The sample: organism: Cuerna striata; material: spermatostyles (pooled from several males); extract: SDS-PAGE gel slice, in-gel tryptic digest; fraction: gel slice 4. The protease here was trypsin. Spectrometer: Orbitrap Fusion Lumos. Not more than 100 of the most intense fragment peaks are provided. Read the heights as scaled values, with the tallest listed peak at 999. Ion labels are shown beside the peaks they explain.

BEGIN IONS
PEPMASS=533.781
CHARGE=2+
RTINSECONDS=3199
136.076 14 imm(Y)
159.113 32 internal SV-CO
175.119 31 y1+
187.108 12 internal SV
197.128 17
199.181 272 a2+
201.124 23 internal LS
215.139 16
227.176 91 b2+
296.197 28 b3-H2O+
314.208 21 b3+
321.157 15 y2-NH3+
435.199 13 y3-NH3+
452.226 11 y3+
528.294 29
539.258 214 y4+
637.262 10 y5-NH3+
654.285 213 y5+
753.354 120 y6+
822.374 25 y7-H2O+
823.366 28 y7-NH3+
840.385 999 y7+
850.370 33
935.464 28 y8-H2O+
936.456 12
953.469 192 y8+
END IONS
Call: ILSVDSNYR
Estimated confidence: 0.99
Lower-ranked matches: n/a
Molecular formula: C46H75N13O16
Theoretical neutral mass: 1065.5455 Da
Backbone bonds with an ion: 7 of 8
From protein: aralkylamine N-acetyltransferase (g.12878, A0A1B6FHD1)
Residues: 201-209
Precursor neutral mass: 1065.547 Da
Stretches of unproven order: N7-Y8